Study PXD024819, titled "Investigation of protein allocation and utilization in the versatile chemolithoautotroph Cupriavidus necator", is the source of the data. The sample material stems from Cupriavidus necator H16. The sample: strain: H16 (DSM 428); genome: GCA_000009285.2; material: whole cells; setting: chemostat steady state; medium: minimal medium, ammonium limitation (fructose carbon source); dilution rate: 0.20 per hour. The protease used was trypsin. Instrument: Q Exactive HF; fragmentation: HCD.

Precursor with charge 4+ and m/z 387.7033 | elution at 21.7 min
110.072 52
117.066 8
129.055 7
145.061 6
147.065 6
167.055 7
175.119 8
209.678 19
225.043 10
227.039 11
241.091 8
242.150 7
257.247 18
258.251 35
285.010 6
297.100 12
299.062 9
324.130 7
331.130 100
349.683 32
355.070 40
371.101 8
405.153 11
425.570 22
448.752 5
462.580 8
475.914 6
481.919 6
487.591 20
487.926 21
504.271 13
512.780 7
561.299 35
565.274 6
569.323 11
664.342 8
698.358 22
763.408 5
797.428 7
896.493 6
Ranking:
1. SGEHLQVVHGDITR 99%
Monoisotopic mass: 1546.7852 Da | Mass error: -0.7 ppm | Explained intensity: 44% | Precursor neutral mass: 1546.784 Da
Ions assigned: 175.119 y1; 561.299 y5; 698.358 y6; 349.683 y6 2+; 797.428 y7; 896.493 y8; 448.752 y8 2+; 512.780 y9 2+; 569.323 y10 2+; 425.570 y11 3+; 487.591 y13 3+; 145.061 b2; 117.066 a2; 242.150 int LQ; 324.130 int GEH; 110.072 H immonium; 487.926 y13 3+ isotope